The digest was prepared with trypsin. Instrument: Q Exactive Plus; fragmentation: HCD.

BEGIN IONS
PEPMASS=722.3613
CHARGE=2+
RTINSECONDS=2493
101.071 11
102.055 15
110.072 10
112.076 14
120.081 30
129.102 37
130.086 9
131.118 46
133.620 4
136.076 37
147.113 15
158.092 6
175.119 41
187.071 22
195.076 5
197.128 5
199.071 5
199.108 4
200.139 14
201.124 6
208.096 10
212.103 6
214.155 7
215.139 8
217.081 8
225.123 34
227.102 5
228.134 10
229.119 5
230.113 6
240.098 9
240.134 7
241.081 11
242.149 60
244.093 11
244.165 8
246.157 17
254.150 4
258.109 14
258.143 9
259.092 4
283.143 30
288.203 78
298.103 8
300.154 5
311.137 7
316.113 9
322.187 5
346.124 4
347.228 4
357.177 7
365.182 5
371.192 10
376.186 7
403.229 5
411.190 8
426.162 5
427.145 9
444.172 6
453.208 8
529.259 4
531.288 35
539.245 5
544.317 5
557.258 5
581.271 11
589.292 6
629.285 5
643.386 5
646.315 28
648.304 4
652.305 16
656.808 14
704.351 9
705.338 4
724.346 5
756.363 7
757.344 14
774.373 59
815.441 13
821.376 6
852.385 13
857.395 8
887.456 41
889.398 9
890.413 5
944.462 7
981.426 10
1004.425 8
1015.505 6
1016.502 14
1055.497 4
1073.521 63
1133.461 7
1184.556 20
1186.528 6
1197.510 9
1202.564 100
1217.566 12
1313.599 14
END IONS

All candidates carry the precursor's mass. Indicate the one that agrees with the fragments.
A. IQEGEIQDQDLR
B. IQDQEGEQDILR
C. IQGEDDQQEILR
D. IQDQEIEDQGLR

A fits best.

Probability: 0.99
Peak labels: imm(Q) = 101.071 | imm(E) = 102.055 | y1-NH3 = 158.092 | y1 = 175.119 | int EG = 187.071 | int DL-CO = 201.124 | a2 = 214.155 | b2-NH3 = 225.123 | int DL = 229.119 | int QE-CO = 230.113 | int QE-H2O = 240.098 | b2 = 242.149 | int QD = 244.093 | int QE = 258.109 | y2 = 288.203 | int EGE-H2O = 298.103 | int GEI = 300.154 | int EGE = 316.113 | int IQD = 357.177 | b3 = 371.192 | y3 = 403.229 | b4-NH3 = 411.190 | int QEGE = 444.172 | a5 = 529.259 | y4 = 531.288 | b5-H2O = 539.245 | b5 = 557.258 | y5-NH3 = 629.285 | y5 = 646.315 | y11-H2O^2+ = 656.808 | y6-H2O = 756.363 | y6-NH3 = 757.344 | y6 = 774.373 | y7 = 887.456 | y8 = 1016.502 | y9 = 1073.521 | y10-H2O = 1184.556 | y10 = 1202.564 | y11-NH3 = 1313.599